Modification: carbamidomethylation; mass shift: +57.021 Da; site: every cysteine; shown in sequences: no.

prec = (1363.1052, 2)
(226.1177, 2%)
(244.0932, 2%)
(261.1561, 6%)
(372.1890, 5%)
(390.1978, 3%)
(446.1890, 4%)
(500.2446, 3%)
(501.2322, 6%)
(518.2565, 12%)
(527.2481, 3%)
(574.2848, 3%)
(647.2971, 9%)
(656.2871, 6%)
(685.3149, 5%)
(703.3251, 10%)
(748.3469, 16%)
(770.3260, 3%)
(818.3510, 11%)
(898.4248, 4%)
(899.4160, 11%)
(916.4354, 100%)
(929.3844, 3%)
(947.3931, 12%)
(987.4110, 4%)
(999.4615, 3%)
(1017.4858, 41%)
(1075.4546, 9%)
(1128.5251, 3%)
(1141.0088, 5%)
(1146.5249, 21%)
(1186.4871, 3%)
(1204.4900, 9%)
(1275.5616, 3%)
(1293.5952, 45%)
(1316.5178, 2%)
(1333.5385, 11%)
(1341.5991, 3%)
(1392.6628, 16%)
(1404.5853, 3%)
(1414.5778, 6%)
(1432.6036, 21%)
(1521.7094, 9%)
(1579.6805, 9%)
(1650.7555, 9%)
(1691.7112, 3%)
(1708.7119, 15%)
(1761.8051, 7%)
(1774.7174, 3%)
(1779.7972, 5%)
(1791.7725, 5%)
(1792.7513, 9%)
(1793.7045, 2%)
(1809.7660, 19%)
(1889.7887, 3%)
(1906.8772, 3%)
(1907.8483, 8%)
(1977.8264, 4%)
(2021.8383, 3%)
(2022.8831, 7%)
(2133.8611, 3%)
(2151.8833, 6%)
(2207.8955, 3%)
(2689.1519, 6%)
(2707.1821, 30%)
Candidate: TTQDKEDEQEEVFETPATEQENK
How sure: high, 99%
Modified residues: none | Formula: C112H173N29O50 | Matched intensity: 83% | Bond coverage: 17 of 22 | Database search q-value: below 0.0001 | Taxon: Sordaria macrospora | Precursor neutral mass: 2724.196 Da
Ion assignments:
261.1561	y2
390.1978	y3
518.2565	y4
647.2971	y5
748.3469	y6
916.4354	y8
1017.4858	y9
1146.5249	y10
1293.5952	y11
1392.6628	y12
1521.7094	y13
1650.7555	y14
1907.8483	y16
2022.8831	y17
446.1890	b4
574.2848	b5
703.3251	b6
818.3510	b7
947.3931	b8
1075.4546	b9
1204.4900	b10
1333.5385	b11
1432.6036	b12
1579.6805	b13
1708.7119	b14
1809.7660	b15
372.1890	y3-H2O
500.2446	y4-H2O
501.2322	y4-NH3
898.4248	y8-H2O
899.4160	y8-NH3
1128.5251	y10-H2O
685.3149	b6-H2O
929.3844	b8-H2O
1186.4871	b10-H2O
1316.5178	b11-NH3
1791.7725	b15-H2O
1792.7513	b15-NH3
1889.7887	b16-NH3
244.0932	internal-QD
527.2481	internal-PATEQ
656.2871	internal-PATEQE

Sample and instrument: Species sampled: Sordaria macrospora. Experimental condition: strain: R19027 (wild type); genotype: wild type; genome: PRJNA391581; material: mycelium; time: 7 days; medium: BMM liquid medium; method: trypsin digestion, pH 8. Digestion: trypsin.